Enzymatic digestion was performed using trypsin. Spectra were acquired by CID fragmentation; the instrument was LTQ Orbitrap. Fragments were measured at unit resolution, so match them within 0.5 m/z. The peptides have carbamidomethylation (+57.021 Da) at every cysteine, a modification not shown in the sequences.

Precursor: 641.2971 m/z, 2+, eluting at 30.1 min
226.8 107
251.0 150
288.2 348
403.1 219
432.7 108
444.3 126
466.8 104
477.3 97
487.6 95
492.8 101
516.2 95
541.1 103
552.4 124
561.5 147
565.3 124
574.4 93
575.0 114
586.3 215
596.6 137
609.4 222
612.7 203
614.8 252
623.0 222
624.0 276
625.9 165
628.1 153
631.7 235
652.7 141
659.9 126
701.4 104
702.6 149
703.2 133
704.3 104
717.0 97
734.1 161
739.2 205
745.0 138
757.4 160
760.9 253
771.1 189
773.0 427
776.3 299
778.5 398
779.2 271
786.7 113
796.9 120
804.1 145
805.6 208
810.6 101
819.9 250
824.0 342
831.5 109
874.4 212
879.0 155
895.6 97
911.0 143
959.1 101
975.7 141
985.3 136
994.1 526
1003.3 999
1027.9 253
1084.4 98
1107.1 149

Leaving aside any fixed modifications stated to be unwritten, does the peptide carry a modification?
No reportable modification.

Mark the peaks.
288.2: y2 +IR
403.1: y3 +D
516.2: y4 +L
874.4: y7 +EDN
1003.3: y8 +E
994.1: b8
251.0: a2

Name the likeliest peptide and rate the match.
{"MFEEDNLDIR": "99%"}

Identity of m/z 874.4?
m/z: 874.4 | Ion: y7 | Description: the last 7 residues (EDNLDIR), charge 1+

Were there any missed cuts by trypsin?
Zero missed sites.